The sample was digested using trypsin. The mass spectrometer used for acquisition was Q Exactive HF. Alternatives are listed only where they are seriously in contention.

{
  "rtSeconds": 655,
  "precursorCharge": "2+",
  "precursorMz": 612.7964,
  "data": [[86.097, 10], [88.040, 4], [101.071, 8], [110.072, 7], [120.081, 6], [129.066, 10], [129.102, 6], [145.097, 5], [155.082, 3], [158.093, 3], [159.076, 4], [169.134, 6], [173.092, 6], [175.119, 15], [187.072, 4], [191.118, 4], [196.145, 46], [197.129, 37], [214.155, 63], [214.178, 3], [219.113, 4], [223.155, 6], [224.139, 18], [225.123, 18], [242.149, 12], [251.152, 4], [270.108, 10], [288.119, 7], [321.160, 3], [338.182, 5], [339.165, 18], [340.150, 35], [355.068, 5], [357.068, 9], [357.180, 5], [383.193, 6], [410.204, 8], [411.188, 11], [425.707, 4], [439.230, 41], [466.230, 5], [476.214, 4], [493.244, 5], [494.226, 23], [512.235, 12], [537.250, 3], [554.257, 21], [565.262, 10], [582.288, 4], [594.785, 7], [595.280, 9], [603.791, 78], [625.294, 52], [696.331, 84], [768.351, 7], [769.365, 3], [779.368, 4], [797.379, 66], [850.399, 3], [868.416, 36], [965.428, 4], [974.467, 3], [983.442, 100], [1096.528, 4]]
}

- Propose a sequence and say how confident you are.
  QIDATAADTYR (0.85); else QLDATAADTYR (0.10)
Leucine and isoleucine cannot be told apart here.

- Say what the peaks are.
  983.44 (y9); 696.33 (y6); 603.79 (parent-H2O(2+)); 797.38 (y7); 214.16 (a2); 625.29 (y5); 439.23 (y3); 868.42 (y8); 340.15 (b3-NH3); 554.26 (y4); 225.12 (b2-NH3); 224.14 (b2-H2O); 339.17 (b3-H2O); 175.12 (y1); 242.15 (b2); 512.24 (b5-NH3); 411.19 (b4-NH3); 270.11 (DAT-H2O internal); 86.10 (immonium L/I); 101.07 (a1); 410.20 (b4-H2O); 288.12 (DAT internal); 768.35 (b8-H2O); 173.09 (AT internal); 145.10 (AT-CO internal); 338.18 (y2); 357.18 (b3); 187.07 (DA internal); 1096.53 (y10); 582.29 (b6-H2O); 779.37 (y7-H2O); 965.43 (y9-H2O); 159.08 (DA-CO internal); 88.04 (immonium D); 425.71 (y8-H2O(2+)); 158.09 (y1-NH3); 155.08 (AT-H2O internal); 850.40 (y8-H2O)

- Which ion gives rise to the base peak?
  The peak at m/z 983.442 comes from y9, that is, the last 9 residues (DATAADTYR), charge 1+.

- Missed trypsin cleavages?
  No site was missed.

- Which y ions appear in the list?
  y1, y2, y3, y4, y5, y6, y7, y8, y9 and y10.

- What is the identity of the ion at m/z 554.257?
  Peak m/z 554.257 -> y4: the last 4 residues (DTYR), charge 1+.